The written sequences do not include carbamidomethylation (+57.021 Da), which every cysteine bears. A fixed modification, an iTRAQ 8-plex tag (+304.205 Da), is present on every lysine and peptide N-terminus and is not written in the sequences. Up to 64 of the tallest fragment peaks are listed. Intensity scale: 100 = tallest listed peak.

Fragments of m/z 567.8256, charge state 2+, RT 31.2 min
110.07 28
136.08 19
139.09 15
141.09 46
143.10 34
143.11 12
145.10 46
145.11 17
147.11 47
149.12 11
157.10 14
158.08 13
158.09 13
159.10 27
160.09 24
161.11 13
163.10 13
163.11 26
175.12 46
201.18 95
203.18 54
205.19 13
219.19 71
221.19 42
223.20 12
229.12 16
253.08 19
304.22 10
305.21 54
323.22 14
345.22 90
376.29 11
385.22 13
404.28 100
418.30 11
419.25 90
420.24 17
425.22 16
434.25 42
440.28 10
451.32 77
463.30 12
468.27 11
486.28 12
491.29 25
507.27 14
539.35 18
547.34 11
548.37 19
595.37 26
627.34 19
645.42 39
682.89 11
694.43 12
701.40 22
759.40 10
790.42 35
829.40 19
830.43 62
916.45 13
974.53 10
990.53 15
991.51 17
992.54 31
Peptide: ELQDLGR - moderate
Precursor neutral mass: 1133.637 Da
Labelled peaks: 158.09 = y1-NH3 | 175.12 = y1 | 345.22 = y3 | 434.25 = b1 | 547.34 = b2 | 701.40 = y6 | 790.42 = b4

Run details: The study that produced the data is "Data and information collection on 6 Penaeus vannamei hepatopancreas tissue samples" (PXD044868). The sample material stems from Penaeus vannamei. The peptides result from digestion with trypsin. Analysis was carried out on Q Exactive HF.